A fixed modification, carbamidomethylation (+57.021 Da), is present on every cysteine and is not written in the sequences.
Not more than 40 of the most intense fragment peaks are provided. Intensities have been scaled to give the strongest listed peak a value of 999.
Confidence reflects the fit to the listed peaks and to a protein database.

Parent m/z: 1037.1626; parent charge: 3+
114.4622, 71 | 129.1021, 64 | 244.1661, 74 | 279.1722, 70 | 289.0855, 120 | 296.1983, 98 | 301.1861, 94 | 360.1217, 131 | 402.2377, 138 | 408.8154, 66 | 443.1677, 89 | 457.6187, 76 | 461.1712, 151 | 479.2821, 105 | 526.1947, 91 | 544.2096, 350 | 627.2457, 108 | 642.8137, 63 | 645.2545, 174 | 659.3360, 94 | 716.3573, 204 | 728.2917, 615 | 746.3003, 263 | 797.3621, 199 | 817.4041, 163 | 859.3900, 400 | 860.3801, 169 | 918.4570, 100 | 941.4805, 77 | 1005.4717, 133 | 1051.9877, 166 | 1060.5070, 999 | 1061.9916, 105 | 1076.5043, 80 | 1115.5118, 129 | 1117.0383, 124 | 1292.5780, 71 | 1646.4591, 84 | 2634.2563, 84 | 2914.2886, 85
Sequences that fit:
1) [+42.0106]-MDATTTTLLPPTSSSSLASEASTTGGAETGPK (high, 90%)
Formula: C128H213N33O54S | Calculated monoisotopic mass: 3108.4656 Da | Mass error: +0.1 ppm | Explained intensity: 65% | Cleavages seen: 15 of 31 | Protein's organism: Marchantia polymorpha | Observed mass: 3108.466 Da
Explained peaks:
244.1661 y2+
301.1861 y3+
402.2377 y4+
659.3360 y7+
716.3573 y8+
817.4041 y9+
918.4570 y10+
1005.4717 y11+
1076.5043 y12+
1292.5780 y14+
1060.5070 y23++
1117.0383 y24++
289.0855 b2+
360.1217 b3+
461.1712 b4+
129.1021 y1-H2O+
1051.9877 y23-NH3++
443.1677 b4-H2O+
544.2096 b5-H2O+
645.2545 b6-H2O+
746.3003 b7-H2O+
859.3900 b8-H2O+

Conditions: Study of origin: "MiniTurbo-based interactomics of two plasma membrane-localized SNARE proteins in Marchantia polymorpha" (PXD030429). Taxonomy: Marchantia polymorpha. The protease used was trypsin. Setup: Q Exactive, HCD.